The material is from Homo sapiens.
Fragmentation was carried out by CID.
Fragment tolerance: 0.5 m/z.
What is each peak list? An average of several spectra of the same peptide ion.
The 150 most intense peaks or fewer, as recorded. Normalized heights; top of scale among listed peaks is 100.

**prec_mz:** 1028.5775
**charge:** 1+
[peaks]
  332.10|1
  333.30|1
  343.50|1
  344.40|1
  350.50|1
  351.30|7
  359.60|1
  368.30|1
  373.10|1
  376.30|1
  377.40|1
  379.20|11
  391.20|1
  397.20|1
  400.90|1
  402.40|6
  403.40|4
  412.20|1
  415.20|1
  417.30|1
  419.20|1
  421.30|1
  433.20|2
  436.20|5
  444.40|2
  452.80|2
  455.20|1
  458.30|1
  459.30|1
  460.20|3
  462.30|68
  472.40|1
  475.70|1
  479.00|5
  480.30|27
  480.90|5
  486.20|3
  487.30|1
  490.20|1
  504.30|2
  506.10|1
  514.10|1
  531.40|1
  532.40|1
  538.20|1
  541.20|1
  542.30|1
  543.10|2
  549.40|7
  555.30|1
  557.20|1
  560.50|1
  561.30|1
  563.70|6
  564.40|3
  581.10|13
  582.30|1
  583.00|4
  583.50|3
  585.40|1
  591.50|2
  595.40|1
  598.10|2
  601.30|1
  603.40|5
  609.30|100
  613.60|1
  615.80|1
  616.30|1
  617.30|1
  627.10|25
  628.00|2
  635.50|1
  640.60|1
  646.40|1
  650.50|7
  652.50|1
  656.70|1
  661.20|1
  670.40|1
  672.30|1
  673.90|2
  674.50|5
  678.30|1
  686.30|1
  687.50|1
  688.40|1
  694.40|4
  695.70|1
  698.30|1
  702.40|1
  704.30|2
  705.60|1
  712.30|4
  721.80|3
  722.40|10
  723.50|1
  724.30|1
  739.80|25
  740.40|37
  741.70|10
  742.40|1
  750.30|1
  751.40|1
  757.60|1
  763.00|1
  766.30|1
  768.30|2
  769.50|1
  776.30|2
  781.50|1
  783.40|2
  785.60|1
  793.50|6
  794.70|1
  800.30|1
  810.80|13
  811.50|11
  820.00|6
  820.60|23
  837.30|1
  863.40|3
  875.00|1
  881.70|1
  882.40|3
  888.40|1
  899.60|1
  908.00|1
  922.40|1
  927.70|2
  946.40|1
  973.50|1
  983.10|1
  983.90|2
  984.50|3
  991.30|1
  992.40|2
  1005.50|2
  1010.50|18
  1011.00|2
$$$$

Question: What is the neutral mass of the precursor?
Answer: 1027.570 Da = 1 × (m/z − 1.00728).

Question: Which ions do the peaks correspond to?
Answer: y8 at 820.60; b4 at 379.20; b5 +T at 480.30; b7 +FI at 740.40; b8 +A at 811.50; b5-H2O at 462.30; b6-H2O at 609.30; b7-H2O at 722.40; precursor-H2O at 1010.50; b7-H2O isotope at 723.50

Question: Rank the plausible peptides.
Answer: Q(-17.03)PGITFIAAK
Certainty: 99%

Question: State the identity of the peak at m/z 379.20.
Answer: The peak at m/z 379.20 comes from b4, that is, the first 4 residues (QPGI), charge 1+.

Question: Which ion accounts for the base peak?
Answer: At m/z 609.30 the ion is b6-H2O, which denotes the first 6 residues (QPGITF), charge 1+ after loss of water.

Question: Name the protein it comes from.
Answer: Cathepsin D (CTSD, P07339), residues 185 to 194.